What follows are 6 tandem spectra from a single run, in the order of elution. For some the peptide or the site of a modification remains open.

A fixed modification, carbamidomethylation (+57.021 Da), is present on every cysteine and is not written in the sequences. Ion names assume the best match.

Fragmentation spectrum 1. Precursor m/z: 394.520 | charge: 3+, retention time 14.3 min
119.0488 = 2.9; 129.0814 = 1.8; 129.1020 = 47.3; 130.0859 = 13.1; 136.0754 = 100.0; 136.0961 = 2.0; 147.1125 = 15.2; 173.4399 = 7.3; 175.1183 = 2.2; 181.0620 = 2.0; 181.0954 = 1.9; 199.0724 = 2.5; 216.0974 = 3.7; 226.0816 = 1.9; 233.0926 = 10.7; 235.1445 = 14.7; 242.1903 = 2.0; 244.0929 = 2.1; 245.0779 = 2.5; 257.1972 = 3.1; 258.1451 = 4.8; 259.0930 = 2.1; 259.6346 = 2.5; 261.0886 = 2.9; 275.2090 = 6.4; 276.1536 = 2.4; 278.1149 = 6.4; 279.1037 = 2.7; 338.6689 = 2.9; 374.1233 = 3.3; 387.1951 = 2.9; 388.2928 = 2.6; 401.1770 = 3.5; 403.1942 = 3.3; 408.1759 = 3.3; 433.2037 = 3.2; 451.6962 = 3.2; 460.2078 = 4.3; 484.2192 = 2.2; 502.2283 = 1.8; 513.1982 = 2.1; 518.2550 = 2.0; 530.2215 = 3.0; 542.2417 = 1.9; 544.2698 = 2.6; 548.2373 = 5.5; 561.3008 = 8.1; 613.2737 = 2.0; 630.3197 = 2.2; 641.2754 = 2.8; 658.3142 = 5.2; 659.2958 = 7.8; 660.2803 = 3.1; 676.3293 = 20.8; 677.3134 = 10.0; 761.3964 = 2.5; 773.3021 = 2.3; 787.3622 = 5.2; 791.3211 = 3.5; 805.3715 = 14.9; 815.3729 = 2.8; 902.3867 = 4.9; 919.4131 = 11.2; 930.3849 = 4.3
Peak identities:
147.1125 → y1 +K
276.1536 → y2 +E
561.3008 → y4 +RE
676.3293 → y5 +N[Deamidated]
338.6689 → y5 2+
805.3715 → y6 +E
403.1942 → y6 2+
919.4131 → y7 +N
460.2078 → y7 2+
129.1020 → y1-H2O
130.0859 → y1-NH3
258.1451 → y2-H2O
387.1951 → y3-H2O
544.2698 → y4-NH3
658.3142 → y5-H2O
659.2958 → y5-NH3
787.3622 → y6-H2O
902.3867 → y7-NH3
451.6962 → y7-NH3 2+
235.1445 → a2
216.0974 → internal NE-CO
226.0816 → internal NE-H2O
244.0929 → internal NE
245.0779 → internal EN[Deamidated]
259.0930 → internal EE
278.1149 → internal YN
401.1770 → internal EN[Deamidated]R
530.2215 → internal EN[Deamidated]RE
136.0754 → Imm-Y
First choice: VYNEN[Deamidated]REEK
Confidence in the match: near certain
Measured neutral mass: 1180.538 Da

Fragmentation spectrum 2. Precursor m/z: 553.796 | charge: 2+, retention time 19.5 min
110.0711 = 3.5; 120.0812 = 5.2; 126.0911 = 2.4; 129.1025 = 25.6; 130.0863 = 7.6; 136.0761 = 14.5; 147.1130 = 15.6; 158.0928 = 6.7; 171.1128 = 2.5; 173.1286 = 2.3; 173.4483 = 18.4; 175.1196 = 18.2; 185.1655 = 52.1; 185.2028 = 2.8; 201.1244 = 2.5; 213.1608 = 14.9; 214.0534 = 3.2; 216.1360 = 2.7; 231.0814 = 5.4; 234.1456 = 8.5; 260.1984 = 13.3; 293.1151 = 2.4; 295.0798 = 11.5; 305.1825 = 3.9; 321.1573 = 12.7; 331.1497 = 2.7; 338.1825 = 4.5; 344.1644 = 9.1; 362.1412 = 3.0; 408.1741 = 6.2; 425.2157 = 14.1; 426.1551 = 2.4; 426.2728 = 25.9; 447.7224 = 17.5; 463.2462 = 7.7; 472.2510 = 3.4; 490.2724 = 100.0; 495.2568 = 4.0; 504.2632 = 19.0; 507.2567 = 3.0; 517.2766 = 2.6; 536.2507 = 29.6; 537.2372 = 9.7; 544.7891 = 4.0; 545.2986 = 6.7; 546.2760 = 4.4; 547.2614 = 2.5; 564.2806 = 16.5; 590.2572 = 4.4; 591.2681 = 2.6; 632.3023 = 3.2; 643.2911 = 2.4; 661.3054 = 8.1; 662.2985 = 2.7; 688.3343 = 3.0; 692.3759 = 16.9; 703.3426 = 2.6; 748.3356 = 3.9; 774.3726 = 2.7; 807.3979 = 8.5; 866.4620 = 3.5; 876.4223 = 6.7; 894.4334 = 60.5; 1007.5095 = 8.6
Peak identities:
147.1130 → y1 +K
234.1456 → y2 +S
305.1825 → y3 +A
507.2567 → y4 +W[Oxidation]
564.2806 → y5 +G
692.3759 → y6 +K
807.3979 → y7 +D
894.4334 → y8 +S
447.7224 → y8 2+
1007.5095 → y9 +L
504.2632 → y9 2+
213.1608 → b2 +VL
129.1025 → y1-H2O
130.0863 → y1-NH3
216.1360 → y2-H2O
546.2760 → y5-H2O
338.1825 → y6-NH3 2+
876.4223 → y8-H2O
495.2568 → y9-H2O 2+
185.1655 → a2
544.7891 → prec-H2O 2+
173.1286 → internal LS-CO
201.1244 → internal LS
First choice: VLSDKGW[Oxidation]ASK
Confidence in the match: very likely
Measured neutral mass: 1105.577 Da

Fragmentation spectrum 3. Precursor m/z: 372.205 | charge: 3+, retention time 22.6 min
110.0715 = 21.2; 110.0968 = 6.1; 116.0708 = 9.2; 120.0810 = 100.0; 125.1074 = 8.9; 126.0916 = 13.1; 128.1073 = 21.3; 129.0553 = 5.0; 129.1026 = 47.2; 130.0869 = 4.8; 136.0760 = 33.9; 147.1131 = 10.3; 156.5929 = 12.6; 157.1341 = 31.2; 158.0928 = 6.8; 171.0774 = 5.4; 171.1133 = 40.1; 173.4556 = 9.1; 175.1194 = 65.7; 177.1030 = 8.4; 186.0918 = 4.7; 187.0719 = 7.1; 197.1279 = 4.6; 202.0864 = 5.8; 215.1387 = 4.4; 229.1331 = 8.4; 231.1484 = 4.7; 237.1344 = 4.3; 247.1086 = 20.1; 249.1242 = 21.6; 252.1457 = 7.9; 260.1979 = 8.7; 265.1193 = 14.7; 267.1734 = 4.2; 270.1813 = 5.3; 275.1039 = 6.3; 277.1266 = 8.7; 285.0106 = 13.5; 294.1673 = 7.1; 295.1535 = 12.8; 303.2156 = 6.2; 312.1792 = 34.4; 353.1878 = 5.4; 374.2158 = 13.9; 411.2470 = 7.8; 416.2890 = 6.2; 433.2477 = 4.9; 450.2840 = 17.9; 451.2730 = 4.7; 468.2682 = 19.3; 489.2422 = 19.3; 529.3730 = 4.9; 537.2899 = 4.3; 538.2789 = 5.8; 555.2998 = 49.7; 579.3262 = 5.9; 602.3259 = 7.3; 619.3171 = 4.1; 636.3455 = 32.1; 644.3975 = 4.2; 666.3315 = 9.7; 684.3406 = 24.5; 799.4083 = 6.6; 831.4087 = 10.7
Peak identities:
175.1194 → y1 +R
312.1792 → y2 +H
156.5929 → y2 2+
411.2470 → y3 +V
468.2682 → y4 +G
555.2998 → y5 +S
684.3406 → y6 +E
831.4087 → y7 +F
158.0928 → y1-NH3
294.1673 → y2-H2O
295.1535 → y2-NH3
537.2899 → y5-H2O
538.2789 → y5-NH3
666.3315 → y6-H2O
267.1734 → b2-NH3
128.1073 → a1
237.1344 → internal VH
110.0715 → Imm-H
120.0810 → Imm-F
First choice: [Acetyl]-LKFESGVHR
Confidence in the match: very likely
Measured neutral mass: 1113.593 Da

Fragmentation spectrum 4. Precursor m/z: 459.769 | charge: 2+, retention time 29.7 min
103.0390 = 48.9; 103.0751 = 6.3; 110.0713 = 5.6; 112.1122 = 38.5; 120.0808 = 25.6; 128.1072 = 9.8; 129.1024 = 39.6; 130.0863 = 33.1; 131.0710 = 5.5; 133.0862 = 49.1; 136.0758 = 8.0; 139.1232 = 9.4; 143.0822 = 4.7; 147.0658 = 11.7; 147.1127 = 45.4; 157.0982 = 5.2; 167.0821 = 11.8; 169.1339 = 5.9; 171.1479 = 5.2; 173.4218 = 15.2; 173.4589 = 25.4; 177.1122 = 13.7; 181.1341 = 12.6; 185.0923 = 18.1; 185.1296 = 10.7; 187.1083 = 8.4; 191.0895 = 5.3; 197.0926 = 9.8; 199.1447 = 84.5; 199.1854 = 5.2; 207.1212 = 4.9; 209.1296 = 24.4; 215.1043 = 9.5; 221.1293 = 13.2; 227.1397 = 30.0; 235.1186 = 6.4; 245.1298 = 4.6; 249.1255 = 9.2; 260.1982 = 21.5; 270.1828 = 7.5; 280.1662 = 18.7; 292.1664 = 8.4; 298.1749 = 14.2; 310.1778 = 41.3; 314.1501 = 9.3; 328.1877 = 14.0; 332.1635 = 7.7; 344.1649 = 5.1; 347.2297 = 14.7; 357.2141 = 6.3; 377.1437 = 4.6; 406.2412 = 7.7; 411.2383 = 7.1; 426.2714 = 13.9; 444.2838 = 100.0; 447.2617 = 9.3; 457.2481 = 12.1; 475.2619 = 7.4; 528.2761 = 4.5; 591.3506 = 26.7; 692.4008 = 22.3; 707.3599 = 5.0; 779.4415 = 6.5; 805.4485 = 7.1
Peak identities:
147.1127 → y1 +K
260.1982 → y2 +I
347.2297 → y3 +S
444.2838 → y4 +P
591.3506 → y5 +F
692.4008 → y6 +T
227.1397 → b2 +[Delta:H(2)C(2)]-LS
328.1877 → b3 +T
475.2619 → b4 +F
129.1024 → y1-H2O
130.0863 → y1-NH3
426.2714 → y4-H2O
209.1296 → b2-H2O
310.1778 → b3-H2O
457.2481 → b4-H2O
112.1122 → a1
199.1447 → a2
447.2617 → a4
157.0982 → internal PS-CO
167.0821 → internal PS-H2O
185.0923 → internal PS
221.1293 → internal TF-CO
245.1298 → internal FP
249.1255 → internal TF
280.1662 → internal PSI-H2O
298.1749 → internal PSI
314.1501 → internal FPS-H2O
332.1635 → internal FPS
120.0808 → Imm-F
First choice: [Delta:H(2)C(2)]-LSTFPSIK
Confidence in the match: very likely
Measured neutral mass: 917.523 Da

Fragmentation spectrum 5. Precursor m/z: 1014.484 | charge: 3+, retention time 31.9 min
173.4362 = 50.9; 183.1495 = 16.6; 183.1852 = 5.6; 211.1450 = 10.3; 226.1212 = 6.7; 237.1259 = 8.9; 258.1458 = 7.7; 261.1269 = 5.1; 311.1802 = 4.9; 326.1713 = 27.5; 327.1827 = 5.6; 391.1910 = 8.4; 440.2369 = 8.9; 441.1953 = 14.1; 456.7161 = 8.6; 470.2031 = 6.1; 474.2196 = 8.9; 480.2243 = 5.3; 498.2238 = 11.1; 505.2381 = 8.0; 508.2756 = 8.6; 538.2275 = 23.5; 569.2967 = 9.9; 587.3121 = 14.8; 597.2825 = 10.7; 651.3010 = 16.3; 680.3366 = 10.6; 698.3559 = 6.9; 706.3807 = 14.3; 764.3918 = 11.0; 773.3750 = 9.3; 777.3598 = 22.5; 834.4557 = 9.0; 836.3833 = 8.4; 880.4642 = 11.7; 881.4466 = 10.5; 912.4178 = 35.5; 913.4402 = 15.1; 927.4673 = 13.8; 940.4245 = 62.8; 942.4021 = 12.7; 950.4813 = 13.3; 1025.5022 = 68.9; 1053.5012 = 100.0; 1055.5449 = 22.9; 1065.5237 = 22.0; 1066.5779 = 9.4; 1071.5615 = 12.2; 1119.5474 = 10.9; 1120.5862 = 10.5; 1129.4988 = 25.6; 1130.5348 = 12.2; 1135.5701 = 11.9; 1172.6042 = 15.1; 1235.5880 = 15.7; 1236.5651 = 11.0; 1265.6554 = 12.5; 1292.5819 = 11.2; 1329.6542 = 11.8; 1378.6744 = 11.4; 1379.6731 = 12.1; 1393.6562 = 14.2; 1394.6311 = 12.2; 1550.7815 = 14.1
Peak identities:
391.1910 → y3 +DEK
538.2275 → y4 +M[Oxidation]
651.3010 → y5 +I
764.3918 → y6 +L
927.4673 → y7 +Y
1129.4988 → y9 +N[Deamidated]S
1292.5819 → y10 +Y
1393.6562 → y11 +T
777.3598 → b6
940.4245 → b7 +Y
1053.5012 → b8 +I
1378.6744 → b11 +PLD
258.1458 → y2-H2O
474.2196 → y4-CH4SO
587.3121 → y5-CH4SO
1065.5237 → y9-CH4SO
1130.5348 → b19-H2O 2+
326.1713 → internal PLD
1379.6731 → b11 isotope
First choice: TERFENYIPLDNGVTYN[Deamidated]SYLIM[Oxidation]DEK
Confidence in the match: toss-up
Not ruled out: TERFENYIPLDNGVTYNSYLIM[Oxidation]DEK with an M+1 precursor, toss-up
The extra dalton could be deamidation or an isotope peak.
Measured neutral mass: 3040.430 Da

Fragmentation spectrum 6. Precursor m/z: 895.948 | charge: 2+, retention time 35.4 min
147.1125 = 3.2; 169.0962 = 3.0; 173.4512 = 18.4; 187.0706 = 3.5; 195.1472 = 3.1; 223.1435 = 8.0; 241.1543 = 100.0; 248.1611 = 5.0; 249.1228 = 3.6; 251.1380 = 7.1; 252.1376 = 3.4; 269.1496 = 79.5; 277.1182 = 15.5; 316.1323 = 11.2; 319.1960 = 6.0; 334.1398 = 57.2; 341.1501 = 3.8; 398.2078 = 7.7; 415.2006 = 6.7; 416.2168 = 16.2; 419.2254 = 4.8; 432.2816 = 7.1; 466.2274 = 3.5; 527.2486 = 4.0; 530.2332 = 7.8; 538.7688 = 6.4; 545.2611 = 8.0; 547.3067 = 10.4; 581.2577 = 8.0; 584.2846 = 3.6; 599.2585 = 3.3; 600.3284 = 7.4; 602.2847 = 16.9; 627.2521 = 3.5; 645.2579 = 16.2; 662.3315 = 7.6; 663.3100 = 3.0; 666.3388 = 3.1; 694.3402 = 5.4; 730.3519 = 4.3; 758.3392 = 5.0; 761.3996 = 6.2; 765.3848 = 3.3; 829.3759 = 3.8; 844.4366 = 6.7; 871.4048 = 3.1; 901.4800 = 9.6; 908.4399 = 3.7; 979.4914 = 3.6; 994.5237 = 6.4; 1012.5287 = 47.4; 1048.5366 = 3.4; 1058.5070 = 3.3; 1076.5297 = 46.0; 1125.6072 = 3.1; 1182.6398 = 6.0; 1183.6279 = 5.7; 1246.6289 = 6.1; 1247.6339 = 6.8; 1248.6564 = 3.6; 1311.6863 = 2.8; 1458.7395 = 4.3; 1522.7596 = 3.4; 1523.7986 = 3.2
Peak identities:
147.1125 → y1 +K
248.1611 → y2 +T
319.1960 → y3 +A
432.2816 → y4 +I
547.3067 → y5 +D
662.3315 → y6 +D
761.3996 → y7 +V
908.4399 → y8 +M[Oxidation]
979.4914 → y9 +A
1076.5297 → y10 +P
538.7688 → y10 2+
1246.6289 → y12 +GL
1522.7596 → y14 +FE
269.1496 → b2 +[Delta:H(2)C(2)]-EI
416.2168 → b3 +F
545.2611 → b4 +E
602.2847 → b5 +G
844.4366 → y8-CH4SO
1012.5287 → y10-CH4SO
1058.5070 → y10-H2O
1182.6398 → y12-CH4SO
1311.6863 → y13-CH4SO
1458.7395 → y14-CH4SO
251.1380 → b2-H2O
398.2078 → b3-H2O
527.2486 → b4-H2O
241.1543 → a2
169.0962 → internal PA
187.0706 → internal EG
249.1228 → internal FE-CO
277.1182 → internal FE
316.1323 → internal PAM[Oxidation]
334.1398 → internal FEG
415.2006 → internal PAM[Oxidation]V
645.2579 → internal PAM[Oxidation]VDD
1247.6339 → y12 isotope
First choice: [Delta:H(2)C(2)]-EIFEGLPAM[Oxidation]VDDIATK
Confidence in the match: very likely
Measured neutral mass: 1789.881 Da

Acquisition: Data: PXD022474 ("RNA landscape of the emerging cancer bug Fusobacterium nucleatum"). The specimen is from Fusobacterium nucleatum subsp. nucleatum ATCC 23726. Recorded for this sample: strain: ATCC 23726. The proteins underwent trypsin digestion. Acquisition: HCD on Orbitrap Fusion.